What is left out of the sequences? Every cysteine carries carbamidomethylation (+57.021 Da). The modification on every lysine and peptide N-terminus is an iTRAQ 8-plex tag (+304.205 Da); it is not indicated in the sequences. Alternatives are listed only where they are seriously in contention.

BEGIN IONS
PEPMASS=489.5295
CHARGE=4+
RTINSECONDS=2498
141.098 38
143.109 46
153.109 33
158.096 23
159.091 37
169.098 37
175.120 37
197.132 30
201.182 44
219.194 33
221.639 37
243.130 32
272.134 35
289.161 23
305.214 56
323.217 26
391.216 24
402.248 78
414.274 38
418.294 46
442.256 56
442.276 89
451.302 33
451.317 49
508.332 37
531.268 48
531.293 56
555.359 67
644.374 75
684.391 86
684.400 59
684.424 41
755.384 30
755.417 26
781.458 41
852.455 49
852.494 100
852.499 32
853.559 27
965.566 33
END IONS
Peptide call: HLEPALAFQLELNR (prob. 0.99)
Modified residues: only the fixed ones | Molecular formula: C82[13C]7H143N24[15N]O24 | Calculated mass: 1954.0943 Da | Mass error: -2.8 ppm | Matched intensity: 50% | Bond coverage: 11 of 13 | Species: Felis catus | Observed mass: 1954.089 Da | Order not shown by the fragments: A7-Q9
Peak identities: 169.10 is int(PA), 175.12 is y1, 221.64 is b1 2+, 272.13 is y2-NH3, 289.16 is y2, 305.21 is intact tag, 402.25 is y3, 414.27 is a1, 442.28 is b1, 531.29 is y4, 555.36 is b2, 644.37 is y5, 684.40 is b3, 755.42 is y6-NH3, 781.46 is b4, 852.49 is b5, 965.57 is b6

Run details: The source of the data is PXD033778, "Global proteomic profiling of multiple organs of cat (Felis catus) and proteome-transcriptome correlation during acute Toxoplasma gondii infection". The sample analysed here came from Felis catus. Sample details: time: 7 days post-infection. Proteins were cut into peptides with trypsin. Data were collected on TripleTOF 5600.